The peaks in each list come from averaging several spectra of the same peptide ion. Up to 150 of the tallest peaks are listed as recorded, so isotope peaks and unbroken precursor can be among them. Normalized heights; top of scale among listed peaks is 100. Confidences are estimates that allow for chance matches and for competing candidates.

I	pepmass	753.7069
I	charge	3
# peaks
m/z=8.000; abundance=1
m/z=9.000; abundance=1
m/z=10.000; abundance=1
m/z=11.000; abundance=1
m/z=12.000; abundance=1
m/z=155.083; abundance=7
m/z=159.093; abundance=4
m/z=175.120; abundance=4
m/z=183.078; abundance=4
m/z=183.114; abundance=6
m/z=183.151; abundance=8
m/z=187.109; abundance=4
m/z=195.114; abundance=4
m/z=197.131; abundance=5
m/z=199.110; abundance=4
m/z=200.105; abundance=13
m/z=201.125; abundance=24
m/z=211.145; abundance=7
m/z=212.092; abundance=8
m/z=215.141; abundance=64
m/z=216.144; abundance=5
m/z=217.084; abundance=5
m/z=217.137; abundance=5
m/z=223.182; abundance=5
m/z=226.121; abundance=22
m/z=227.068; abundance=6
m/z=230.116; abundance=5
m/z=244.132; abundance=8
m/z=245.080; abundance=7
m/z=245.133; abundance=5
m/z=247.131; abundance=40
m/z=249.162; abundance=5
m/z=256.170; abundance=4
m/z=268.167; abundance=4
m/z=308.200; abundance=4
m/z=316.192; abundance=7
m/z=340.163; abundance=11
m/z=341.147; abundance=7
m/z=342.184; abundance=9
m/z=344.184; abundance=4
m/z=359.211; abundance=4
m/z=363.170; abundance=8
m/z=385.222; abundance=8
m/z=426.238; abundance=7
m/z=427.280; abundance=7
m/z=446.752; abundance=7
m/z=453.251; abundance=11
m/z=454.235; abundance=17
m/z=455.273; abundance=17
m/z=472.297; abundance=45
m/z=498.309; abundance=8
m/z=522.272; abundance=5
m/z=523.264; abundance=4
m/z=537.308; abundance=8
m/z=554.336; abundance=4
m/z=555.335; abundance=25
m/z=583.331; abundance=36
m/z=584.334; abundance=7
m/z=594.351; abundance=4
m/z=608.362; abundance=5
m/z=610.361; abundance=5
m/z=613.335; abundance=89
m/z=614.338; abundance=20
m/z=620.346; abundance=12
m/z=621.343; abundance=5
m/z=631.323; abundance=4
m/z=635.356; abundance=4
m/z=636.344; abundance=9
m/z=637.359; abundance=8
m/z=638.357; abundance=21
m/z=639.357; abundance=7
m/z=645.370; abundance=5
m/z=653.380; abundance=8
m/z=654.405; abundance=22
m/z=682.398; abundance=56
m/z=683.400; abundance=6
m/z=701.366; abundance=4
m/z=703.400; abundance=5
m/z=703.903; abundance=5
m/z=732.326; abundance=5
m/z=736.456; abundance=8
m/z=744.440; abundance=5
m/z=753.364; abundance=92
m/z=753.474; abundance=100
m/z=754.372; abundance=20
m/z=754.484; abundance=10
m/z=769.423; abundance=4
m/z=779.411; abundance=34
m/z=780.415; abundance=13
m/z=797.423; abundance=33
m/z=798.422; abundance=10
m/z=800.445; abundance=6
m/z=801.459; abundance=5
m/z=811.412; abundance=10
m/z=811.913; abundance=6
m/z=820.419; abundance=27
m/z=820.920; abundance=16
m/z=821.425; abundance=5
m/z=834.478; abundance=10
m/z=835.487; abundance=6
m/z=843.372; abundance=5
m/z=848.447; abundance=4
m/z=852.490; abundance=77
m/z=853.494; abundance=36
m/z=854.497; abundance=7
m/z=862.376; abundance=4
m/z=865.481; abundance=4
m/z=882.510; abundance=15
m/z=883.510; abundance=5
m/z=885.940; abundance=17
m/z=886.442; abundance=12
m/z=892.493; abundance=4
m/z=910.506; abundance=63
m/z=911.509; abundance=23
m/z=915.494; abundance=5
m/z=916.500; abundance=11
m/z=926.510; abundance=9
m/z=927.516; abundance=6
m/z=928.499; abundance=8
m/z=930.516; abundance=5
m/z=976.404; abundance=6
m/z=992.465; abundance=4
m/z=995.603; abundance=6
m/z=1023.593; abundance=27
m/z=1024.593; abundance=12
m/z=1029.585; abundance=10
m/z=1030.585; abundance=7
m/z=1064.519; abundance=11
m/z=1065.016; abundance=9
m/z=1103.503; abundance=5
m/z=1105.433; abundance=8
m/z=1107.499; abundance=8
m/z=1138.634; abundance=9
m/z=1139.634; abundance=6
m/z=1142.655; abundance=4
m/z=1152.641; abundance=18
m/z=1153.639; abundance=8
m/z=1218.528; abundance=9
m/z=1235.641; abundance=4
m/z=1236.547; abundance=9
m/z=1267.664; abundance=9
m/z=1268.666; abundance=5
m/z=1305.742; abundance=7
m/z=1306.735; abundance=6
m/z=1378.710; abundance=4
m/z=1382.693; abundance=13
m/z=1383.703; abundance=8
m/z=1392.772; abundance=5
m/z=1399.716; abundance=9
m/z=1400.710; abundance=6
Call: RVEIDPSLLEDDKEMLEDL, 0.99
Mods: none | Chemical formula: C96H159N23O37S | Share of listed intensity explained: 34% | Bonds covered: 13 of 18 | From protein: Nucleoid-associated protein YbaB (ybaB, P0A8B5) | Residues the ladder does not order: R1-E3, P6-S7, K13-E14, L16-E17
Matched peaks: 613.335 b(5); 910.506 b(8); 247.131 y(2); 779.411 b(7)-H2O; 797.423 b(7); 1023.593 b(9); 820.419 b(14)(2+); 911.509 b(8) M+1; 614.338 b(5) M+1; 1152.641 b(10); 885.940 b(15)(2+); 820.920 b(14)(2+) M+1; 882.510 a(8); 1382.693 b(12); 780.415 b(7)-H2O M+1; 886.442 b(15)(2+) M+1; 1024.593 b(9) M+1; 1064.519 b(18)(2+); 811.412 b(14)-H2O(2+); 798.422 b(7) M+1; 1065.016 b(18)(2+) M+1; 1218.528 y(10)-H2O; 1267.664 b(11); 1236.547 y(10); 1153.639 b(10) M+1; 498.309 b(4); 1107.499 y(9); 385.222 b(3); 1383.703 b(12) M+1; 446.752 b(8)-H2O(2+); 811.913 b(14)-H2O(2+) M+1; 995.603 a(9); 883.510 a(8) M+1; 821.425 b(14)(2+) M+2; 1268.666 b(11) M+1; 769.423 a(7); 992.465 y(8); 892.493 b(8)-H2O

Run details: Sample species: Escherichia coli. Fragmentation was done with HCD.